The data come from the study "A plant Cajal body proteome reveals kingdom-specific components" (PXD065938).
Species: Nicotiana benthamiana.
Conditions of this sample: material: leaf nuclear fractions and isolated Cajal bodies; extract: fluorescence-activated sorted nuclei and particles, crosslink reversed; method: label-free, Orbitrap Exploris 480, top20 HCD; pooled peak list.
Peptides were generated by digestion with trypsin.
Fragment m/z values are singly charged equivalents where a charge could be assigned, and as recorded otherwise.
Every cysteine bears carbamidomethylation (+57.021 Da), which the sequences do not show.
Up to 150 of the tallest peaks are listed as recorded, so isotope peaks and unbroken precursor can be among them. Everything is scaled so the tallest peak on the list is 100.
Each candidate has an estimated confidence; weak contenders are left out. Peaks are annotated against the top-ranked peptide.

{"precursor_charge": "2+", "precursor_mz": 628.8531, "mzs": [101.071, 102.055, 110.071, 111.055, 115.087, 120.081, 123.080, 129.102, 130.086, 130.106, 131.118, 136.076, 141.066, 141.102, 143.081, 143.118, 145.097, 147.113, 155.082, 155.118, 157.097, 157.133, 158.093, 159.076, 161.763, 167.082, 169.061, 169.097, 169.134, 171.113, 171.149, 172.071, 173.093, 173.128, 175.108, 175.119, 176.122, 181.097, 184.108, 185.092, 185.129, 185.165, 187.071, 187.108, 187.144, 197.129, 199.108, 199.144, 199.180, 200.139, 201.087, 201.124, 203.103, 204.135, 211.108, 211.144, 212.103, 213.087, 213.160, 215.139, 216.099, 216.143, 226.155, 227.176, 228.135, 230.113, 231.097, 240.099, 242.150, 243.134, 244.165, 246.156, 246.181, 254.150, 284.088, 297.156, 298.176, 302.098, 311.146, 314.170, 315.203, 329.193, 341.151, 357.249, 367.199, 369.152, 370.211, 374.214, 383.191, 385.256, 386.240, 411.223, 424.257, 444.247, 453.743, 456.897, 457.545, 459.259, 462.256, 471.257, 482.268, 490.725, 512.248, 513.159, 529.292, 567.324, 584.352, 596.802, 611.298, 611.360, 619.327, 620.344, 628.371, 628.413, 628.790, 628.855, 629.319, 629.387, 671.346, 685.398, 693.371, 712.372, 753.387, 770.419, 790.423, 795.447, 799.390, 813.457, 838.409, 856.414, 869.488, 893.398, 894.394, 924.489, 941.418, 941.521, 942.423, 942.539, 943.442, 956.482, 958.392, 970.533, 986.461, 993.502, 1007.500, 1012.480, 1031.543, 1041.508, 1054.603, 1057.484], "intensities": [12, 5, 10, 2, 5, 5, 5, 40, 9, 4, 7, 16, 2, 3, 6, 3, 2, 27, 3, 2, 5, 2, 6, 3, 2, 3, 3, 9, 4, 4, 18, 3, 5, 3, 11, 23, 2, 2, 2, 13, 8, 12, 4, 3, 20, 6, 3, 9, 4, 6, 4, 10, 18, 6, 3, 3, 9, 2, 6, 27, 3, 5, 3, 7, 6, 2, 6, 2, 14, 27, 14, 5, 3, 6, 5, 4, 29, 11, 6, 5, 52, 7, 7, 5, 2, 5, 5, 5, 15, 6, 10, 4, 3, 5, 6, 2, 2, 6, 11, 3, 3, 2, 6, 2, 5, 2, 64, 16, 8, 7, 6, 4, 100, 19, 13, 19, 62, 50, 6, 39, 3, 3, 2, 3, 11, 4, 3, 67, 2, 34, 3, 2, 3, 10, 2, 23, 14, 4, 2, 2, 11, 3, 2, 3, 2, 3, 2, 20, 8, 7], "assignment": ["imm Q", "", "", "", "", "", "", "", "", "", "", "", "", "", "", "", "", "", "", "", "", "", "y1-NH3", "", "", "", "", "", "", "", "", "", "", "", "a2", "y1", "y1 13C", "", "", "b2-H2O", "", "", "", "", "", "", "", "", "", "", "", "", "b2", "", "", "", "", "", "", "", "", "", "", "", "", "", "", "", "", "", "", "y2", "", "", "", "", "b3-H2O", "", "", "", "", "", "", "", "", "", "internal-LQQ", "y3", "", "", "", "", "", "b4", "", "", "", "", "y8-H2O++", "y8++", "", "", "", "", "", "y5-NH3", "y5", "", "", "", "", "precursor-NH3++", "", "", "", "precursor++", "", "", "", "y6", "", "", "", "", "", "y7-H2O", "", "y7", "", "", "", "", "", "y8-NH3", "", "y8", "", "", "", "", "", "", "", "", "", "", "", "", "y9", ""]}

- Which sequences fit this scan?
  TTLQQTPLQAR, almost certain, 99%

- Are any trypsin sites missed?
  No, none.

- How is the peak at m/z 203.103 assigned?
  That peak, m/z 203.103, is b2: the first 2 residues (TT), charge 1+.

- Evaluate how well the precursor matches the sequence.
  Compared with the calculated m/z (628.8515), the error amounts to +2.5 ppm.